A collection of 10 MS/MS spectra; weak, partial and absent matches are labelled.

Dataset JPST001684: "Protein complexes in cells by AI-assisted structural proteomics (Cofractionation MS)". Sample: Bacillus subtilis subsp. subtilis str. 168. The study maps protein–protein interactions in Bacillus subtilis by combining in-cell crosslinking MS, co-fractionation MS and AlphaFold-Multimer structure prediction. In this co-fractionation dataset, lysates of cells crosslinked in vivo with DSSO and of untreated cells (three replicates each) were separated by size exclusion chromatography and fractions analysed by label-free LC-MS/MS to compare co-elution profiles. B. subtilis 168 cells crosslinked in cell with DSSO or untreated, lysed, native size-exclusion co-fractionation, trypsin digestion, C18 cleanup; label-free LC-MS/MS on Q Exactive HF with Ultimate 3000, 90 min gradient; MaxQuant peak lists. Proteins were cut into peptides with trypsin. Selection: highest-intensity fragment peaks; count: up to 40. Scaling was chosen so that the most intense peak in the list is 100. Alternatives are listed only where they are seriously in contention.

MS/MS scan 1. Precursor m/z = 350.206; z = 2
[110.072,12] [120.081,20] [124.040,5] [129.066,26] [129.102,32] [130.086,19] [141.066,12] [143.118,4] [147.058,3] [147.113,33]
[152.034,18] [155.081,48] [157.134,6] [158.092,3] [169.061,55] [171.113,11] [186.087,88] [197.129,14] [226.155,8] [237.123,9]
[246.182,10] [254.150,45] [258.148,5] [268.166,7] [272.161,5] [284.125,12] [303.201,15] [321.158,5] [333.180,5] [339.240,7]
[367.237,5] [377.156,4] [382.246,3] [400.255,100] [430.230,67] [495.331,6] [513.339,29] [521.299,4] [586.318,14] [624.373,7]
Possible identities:
  IGVPGEK: 90%
Modifications: none | Formula: C31H54N8O10 | Protein: Thioredoxin reductase (trxB, P80880)
Ions assigned: 147.11 [y1], 333.18 [y3], 430.23 [y4], 586.32 [y6], 171.11 [b2], 367.24 [b4], 129.10 [y1-H2O], 130.09 [y1-NH3], 258.15 [y2-H2O], 143.12 [a2], 339.24 [a4], 254.15 [int GVP], 284.13 [int PGE]

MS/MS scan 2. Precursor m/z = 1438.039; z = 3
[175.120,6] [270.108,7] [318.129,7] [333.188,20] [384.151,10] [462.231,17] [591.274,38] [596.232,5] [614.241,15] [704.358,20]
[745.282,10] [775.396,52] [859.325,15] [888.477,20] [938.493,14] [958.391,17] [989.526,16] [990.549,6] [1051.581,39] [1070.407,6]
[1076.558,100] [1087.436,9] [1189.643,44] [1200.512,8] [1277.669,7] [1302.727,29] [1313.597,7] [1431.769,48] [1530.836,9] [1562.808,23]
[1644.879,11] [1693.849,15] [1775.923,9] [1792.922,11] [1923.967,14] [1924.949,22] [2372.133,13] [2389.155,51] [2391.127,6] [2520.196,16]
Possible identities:
  TTDVTGIIHLPEGVEMVMPGDNTEMNVELISTIAIEEGTR: 99%
Modifications: none | Formula: C183H303N47O66S3 | Protein: Elongation factor Tu (tuf, P33166)
Ions assigned: 175.12 [y1], 333.19 [y3], 462.23 [y4], 591.27 [y5], 704.36 [y6], 775.40 [y7], 888.48 [y8], 989.53 [y9], 1076.56 [y10], 1189.64 [y11], 1302.73 [y12], 1431.77 [y13], 1530.84 [y14], 1644.88 [y15], 1775.92 [y16], 2389.16 [y22], 2520.20 [y23], 318.13 [b3], 938.49 [b9], 1051.58 [b10], 1277.67 [b12], 1562.81 [b15], 1693.85 [b16], 1792.92 [b17], 1923.97 [b18], 2372.13 [y22-NH3], 2391.13 [b23-NH3], 270.11 [int PGD], 384.15 [int PGDN], 614.24 [int PGDNTE], 1924.95 [b18 isotope]

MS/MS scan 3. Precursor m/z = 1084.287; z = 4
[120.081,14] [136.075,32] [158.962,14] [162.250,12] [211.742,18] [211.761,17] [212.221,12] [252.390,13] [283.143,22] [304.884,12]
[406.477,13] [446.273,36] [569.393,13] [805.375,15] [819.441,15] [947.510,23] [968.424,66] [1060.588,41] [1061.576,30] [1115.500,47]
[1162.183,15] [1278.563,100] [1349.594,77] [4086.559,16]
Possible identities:
  LQANAHAIQLPIGAEDNFEGIIDLVENVAYFYEDDLGTR: 60%
Ions assigned: 446.27 [y4], 805.38 [y7], 968.42 [y8], 1115.50 [y9], 1278.56 [y10], 1349.59 [y11], 819.44 [b8], 947.51 [b9], 1060.59 [b10], 120.08 [imm. F], 136.08 [imm. Y], 1061.58 [b10 isotope]

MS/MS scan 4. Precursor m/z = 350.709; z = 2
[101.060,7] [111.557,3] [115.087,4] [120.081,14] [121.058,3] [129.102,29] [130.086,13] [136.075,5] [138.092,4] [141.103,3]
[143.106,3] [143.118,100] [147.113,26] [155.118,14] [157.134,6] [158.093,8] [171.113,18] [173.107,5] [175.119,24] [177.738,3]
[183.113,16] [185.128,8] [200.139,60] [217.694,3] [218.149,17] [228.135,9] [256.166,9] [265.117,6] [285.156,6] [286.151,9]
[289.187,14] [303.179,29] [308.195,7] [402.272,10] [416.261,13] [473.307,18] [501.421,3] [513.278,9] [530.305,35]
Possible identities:
  GLNIGAR: 80%
Ions assigned: 175.12 [y1], 303.18 [y3], 416.26 [y4], 530.31 [y5], 171.11 [b2], 285.16 [b3], 158.09 [y1-NH3], 286.15 [y3-NH3], 513.28 [y5-NH3], 143.12 [a2], 200.14 [int LN-CO], 228.14 [int LN]

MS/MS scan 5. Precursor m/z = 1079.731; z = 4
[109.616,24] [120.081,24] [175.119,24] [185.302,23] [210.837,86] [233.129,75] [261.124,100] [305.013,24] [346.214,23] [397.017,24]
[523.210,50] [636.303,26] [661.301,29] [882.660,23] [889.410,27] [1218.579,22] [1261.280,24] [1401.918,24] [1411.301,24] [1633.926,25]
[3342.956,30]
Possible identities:
  FDPYINVDPGTM(+15.99)SPYQHGEVFVTDDGAETDLDLGHYER: 60%
Ions assigned: 175.12 [y1], 661.30 [y5], 889.41 [y7], 1218.58 [y10], 523.21 [b4], 636.30 [b5], 346.21 [int VFV], 120.08 [imm. F]

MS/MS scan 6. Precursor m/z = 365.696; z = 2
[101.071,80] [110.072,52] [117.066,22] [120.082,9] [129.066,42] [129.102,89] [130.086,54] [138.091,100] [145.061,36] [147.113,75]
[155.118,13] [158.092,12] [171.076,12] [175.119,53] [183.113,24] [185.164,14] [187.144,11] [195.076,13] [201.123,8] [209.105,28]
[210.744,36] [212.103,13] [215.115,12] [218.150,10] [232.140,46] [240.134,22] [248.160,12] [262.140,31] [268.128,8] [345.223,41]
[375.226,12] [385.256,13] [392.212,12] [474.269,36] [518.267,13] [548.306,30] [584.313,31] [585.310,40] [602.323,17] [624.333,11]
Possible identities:
  GAQELGR: 95%
Modifications: none | Formula: C29H51N11O11 | Protein: Replication-associated recombination protein A (rarA, O34528)
Ions assigned: 175.12 [y1], 232.14 [y2], 345.22 [y3], 474.27 [y4], 602.32 [y5], 129.07 [b2], 158.09 [y1-NH3], 215.12 [y2-NH3], 584.31 [y5-H2O], 585.31 [y5-NH3], 101.07 [a2]

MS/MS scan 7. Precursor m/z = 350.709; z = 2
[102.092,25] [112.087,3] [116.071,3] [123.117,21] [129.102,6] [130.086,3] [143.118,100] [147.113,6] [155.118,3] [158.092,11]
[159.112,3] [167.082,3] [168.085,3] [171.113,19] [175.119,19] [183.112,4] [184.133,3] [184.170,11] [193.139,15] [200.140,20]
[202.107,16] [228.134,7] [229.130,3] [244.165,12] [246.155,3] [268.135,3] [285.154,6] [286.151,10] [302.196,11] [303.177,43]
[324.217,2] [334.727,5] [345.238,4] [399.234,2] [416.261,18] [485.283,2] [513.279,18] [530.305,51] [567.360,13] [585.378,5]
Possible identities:
  GLNIGAR: 95%
Modifications: none | Formula: C29H53N11O9 | Protein: Probable dual-specificity RNA methyltransferase RlmN (rlmN, O34617)
Ions assigned: 175.12 [y1], 246.16 [y2], 303.18 [y3], 416.26 [y4], 530.31 [y5], 171.11 [b2], 285.15 [b3], 158.09 [y1-NH3], 229.13 [y2-NH3], 286.15 [y3-NH3], 399.23 [y4-NH3], 513.28 [y5-NH3], 143.12 [a2], 200.14 [int LN-CO], 228.13 [int LN], 112.09 [imm. R-NH3]

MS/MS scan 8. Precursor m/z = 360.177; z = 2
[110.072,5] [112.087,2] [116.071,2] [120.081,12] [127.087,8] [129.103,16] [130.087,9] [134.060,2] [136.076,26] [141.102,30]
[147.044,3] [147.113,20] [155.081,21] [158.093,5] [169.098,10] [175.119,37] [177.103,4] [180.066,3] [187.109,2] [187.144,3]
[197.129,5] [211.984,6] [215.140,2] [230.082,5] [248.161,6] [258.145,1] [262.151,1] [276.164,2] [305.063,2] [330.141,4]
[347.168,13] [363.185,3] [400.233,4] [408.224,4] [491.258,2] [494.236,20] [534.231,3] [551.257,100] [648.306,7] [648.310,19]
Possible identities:
  APGFGDR: 95%
Modifications: none | Formula: C31H46N10O10 | Protein: Chaperonin GroEL (groEL, P28598)
Ions assigned: 175.12 [y1], 347.17 [y3], 494.24 [y4], 551.26 [y5], 648.31 [y6], 169.10 [b2], 158.09 [y1-NH3], 330.14 [y3-NH3], 534.23 [y5-NH3], 141.10 [a2], 127.09 [int PG-CO], 155.08 [int PG], 112.09 [imm. R-NH3], 120.08 [imm. F]

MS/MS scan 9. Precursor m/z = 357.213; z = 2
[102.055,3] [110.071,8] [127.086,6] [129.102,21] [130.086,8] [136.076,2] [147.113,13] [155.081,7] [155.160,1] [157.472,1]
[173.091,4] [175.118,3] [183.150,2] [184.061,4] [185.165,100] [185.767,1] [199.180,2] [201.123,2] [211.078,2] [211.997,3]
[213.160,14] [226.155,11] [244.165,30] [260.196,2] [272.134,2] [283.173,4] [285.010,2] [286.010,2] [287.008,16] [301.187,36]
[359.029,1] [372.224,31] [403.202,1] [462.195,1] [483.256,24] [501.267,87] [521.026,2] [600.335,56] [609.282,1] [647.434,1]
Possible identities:
  LVEAGPK: 98%
Modifications: none | Formula: C32H56N8O10 | Protein: NADH dehydrogenase-like protein YjlD (yjlD, P80861)
Ions assigned: 147.11 [y1], 244.17 [y2], 301.19 [y3], 372.22 [y4], 501.27 [y5], 600.34 [y6], 213.16 [b2], 129.10 [y1-H2O], 130.09 [y1-NH3], 226.16 [y2-H2O], 283.17 [y3-H2O], 483.26 [y5-H2O], 185.17 [a2], 127.09 [int GP-CO], 155.08 [int GP], 102.06 [imm. E]

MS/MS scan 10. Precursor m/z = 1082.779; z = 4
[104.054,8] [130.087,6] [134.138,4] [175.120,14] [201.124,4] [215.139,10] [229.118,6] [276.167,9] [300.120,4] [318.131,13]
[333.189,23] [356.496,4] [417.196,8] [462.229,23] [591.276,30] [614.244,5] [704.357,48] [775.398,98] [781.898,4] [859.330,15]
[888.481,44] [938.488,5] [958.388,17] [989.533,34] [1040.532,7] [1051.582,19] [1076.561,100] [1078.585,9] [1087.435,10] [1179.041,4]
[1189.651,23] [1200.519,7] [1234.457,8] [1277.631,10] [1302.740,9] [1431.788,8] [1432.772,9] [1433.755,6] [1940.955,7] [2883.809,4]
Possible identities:
  TTDVTGIIHLPEGVEM(+15.99)VMPGDNTEMNVELISTIAIEEGTR: 35%
  TTDVTGIIHLPEGVEMVM(+15.99)PGDNTEMNVELISTIAIEEGTR: 35%
  TTDVTGIIHLPEGVEMVMPGDNTEM(+15.99)NVELISTIAIEEGTR: 30%
The site of the modification is ambiguous.
Protein: Elongation factor Tu (tuf, P33166)
Ions assigned, assuming the first: 175.12 [y1], 276.17 [y2], 333.19 [y3], 462.23 [y4], 591.28 [y5], 704.36 [y6], 775.40 [y7], 888.48 [y8], 989.53 [y9], 1076.56 [y10], 1189.65 [y11], 1302.74 [y12], 1431.79 [y13], 318.13 [b3], 417.20 [b4], 938.49 [b9], 1051.58 [b10], 1433.76 [b14], 781.90 [b15²⁺], 300.12 [b3-H2O], 201.12 [int VT], 215.14 [int TI], 229.12 [int VE], 614.24 [int PGDNTE], 104.05 [imm. M], 1432.77 [y13 isotope]